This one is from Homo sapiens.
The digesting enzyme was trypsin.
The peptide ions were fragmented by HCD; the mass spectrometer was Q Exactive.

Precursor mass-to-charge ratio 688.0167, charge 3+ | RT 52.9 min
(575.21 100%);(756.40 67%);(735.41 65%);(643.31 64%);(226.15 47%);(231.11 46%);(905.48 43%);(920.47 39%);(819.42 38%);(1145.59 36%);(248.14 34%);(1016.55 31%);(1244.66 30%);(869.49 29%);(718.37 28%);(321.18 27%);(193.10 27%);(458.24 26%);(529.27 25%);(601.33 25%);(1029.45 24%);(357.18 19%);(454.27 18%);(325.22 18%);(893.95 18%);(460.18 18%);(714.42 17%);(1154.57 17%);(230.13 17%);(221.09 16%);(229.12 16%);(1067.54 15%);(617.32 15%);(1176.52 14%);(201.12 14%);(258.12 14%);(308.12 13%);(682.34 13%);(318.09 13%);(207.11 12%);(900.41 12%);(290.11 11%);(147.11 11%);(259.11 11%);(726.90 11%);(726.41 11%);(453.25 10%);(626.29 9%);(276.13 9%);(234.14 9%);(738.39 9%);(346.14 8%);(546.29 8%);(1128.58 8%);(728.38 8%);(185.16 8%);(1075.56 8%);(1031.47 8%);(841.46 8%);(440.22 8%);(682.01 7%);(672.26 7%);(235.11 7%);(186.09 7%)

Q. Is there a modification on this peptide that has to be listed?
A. No modifications to list.

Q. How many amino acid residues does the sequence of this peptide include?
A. A total of 18 residues.

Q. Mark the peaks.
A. y1 +K at 147.11 | y2 +S at 234.14 | y3 +S at 321.18 | y4 +H at 458.24 | y5 +A at 529.27 | y6 +N at 643.31 | y7 +L at 756.40 | y8 +L at 869.49 | y9 +F at 1016.55 | y10 +E at 1145.59 | y11 +V at 1244.66 | y13^2+ +PK at 735.41 | y16^2+ +SDD at 893.95 | b2 +QF at 276.13 | y4-H2O at 440.22 | y6-NH3 at 626.29 | y7-H2O at 738.39 | y13-H2O^2+ at 726.41 | y13-NH3^2+ at 726.90 | b2-H2O at 258.12 | b2-NH3 at 259.11 | b3-NH3 at 346.14 | b4-H2O at 460.18 | b5-H2O at 575.21 | b6-H2O at 672.26 | b8-NH3 at 900.41 | b9-NH3 at 1029.45 | b10-NH3 at 1176.52 | a2 at 248.14 | precursor-H2O^3+ at 682.01 | precursor-NH3^3+ at 682.34 | int VE-CO at 201.12 | int FS-CO at 207.11 | int PK at 226.15 | int VE at 229.12 | int FS at 235.11 | int SDD at 318.09 | int PKV at 325.22 | int PKVE at 454.27 | int PKVEF at 601.33 | int PKVEFL at 714.42

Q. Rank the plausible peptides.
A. QFSDDPKVEFLLNAHSSK [probable]

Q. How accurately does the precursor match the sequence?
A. We calculate m/z 688.0128, so the error is +5.6 ppm.

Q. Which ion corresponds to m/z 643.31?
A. Peak at m/z 643.31, assigned y6: the last 6 residues (NAHSSK), charge 1+.